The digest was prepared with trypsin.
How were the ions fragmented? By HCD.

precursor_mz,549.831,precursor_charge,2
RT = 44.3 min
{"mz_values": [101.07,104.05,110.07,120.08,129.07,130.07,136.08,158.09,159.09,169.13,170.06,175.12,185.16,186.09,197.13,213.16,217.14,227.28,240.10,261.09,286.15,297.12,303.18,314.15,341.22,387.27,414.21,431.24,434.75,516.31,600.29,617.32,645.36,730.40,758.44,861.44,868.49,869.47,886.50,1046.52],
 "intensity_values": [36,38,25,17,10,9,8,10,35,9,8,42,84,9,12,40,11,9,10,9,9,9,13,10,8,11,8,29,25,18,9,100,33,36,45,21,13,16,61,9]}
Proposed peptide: LVQIEELVR
Assignment confidence: 99%
PTMs: none; Formula: C49H87N13O15; Calculated mass: 1097.6445 Da; Matched intensity: 48%; Bonds covered: 6 of 8; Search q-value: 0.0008; Precursor neutral mass: 1097.647 Da; Peptide ends: one end was not made by the enzyme
Ions assigned:
101.07: imm. Q
158.09: y1-NH3+
175.12: y1+
185.16: a2+
213.16: b2+
341.22: b3+
387.27: y3+
434.75: y7-H2O++
516.31: y4+
645.36: y5+
758.44: y6+
868.49: y7-H2O+
869.47: y7-NH3+
886.50: y7+